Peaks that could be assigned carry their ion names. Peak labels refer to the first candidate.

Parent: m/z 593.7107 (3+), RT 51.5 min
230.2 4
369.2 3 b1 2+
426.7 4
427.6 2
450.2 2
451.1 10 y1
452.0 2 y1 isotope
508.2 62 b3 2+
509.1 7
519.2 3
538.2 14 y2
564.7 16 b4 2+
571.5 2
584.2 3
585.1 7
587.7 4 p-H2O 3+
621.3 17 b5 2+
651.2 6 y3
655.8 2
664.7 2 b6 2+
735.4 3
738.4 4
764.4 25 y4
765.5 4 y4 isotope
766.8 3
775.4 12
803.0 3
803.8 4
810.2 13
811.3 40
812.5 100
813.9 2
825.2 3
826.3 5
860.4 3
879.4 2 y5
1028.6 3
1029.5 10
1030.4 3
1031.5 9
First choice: (tmtpro)-K(tmtpro)YDIISK(tmtpro), probability 99%
Monoisotopic mass: 1778.1124 Da
Mass error: -1.2 ppm
Explained intensity: 40%
Bonds covered: 6 of 6
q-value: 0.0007
Protein match: Titin (TTN, Q8WZ42)
Organism: Homo sapiens
Precursor neutral mass: 1778.110 Da
Residues the ladder does not order: none

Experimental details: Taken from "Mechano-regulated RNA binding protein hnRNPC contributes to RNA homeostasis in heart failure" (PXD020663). The sample is from Homo sapiens. Digestion protease: trypsin. Instrument: Orbitrap Fusion Lumos (fragmentation by CID). Low-resolution MS/MS; allow 0.5 m/z on fragment masses.